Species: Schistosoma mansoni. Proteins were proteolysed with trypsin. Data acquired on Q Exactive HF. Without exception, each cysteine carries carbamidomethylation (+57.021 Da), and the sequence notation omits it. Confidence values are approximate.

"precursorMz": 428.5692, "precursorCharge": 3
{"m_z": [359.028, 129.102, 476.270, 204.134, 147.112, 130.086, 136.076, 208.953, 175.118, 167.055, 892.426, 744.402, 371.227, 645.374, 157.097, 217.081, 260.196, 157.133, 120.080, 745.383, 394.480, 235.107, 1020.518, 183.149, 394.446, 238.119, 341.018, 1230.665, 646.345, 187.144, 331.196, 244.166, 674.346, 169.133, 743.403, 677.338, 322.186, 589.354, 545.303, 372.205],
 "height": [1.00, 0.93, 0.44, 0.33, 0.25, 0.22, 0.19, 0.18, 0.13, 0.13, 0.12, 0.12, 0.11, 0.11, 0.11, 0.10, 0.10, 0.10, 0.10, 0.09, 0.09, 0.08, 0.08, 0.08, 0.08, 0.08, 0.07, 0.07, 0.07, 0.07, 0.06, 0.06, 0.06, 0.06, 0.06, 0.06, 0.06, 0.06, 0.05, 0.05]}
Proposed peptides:
1. AIHGSAGTISELK - 90%
Modified residues: none | Molecular formula: C55H94N16O19 | Share of listed intensity explained: 37% | Protein match: Putative talin (A0A3Q0KS78) | Residues the ladder does not order: A1-H3, G4-T8, S10-E11
Identified fragments: 129.102 (y1-18) | 130.086 (y1-17) | 147.112 (y1) | 157.133 (a2) | 260.196 (y2) | 322.186 (b3) | 371.227 (y3-18) | 476.270 (y4) | 589.354 (y5) | 677.338 (b8-18)